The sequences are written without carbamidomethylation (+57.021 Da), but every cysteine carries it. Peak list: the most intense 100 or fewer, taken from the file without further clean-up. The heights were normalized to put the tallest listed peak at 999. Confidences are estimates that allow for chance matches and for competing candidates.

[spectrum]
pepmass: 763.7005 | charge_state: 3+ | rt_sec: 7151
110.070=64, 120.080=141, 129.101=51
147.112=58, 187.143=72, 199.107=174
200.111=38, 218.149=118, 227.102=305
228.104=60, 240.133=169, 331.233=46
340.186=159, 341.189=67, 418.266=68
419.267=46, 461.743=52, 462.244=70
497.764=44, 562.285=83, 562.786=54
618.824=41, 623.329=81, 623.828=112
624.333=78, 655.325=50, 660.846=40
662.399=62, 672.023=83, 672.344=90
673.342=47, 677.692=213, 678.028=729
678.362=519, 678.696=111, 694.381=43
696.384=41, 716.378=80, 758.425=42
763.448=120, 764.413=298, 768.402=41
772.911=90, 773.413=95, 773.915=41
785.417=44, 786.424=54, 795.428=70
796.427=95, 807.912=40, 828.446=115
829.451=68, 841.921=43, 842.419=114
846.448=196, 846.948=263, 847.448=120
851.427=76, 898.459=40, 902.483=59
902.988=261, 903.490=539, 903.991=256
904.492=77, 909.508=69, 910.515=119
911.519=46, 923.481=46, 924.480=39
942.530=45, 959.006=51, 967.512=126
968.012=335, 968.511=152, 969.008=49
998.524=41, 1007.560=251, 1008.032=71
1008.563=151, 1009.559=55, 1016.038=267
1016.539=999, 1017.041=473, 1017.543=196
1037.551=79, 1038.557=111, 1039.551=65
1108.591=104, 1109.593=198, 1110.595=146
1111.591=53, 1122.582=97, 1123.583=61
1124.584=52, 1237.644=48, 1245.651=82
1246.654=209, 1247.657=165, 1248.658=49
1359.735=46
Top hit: SANFDEEVFQDPFTFNILR
P(correct): 0.90
PTMs: none | Monoisotopic mass: 2288.0750 Da | Error: +2.1 ppm | Matched intensity: 8% | Cleavages seen: 4 of 18 | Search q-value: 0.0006 | Protein: Steroid C26-monooxygenase (cyp125, P9WPP1) | Order taken from the database: S1-Q10, F13-T14, F15-R19
Ion assignments:
* 662.399 = y_5
* 910.515 = y_7
* 1007.560 = y_8
* 1122.582 = y_9
* 120.080 = imm F
* 911.519 = y_7 isotope
* 1008.563 = y_8 isotope
* 1009.559 = y_8 2nd isotope
* 1123.583 = y_9 isotope
* 1124.584 = y_9 2nd isotope
Likely co-fragmented peptide: GSIPELFNALHAEITFESLAK [z=3] - y_1 147.112, y_2 218.149, y_3 331.233, y_4 418.266, y_9 1037.551, y_10 1108.591

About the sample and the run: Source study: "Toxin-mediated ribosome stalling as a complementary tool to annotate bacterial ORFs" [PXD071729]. Sample origin: Mycobacterium tuberculosis H37Rv. The proteins underwent trypsin digestion. Instrument | Orbitrap Eclipse.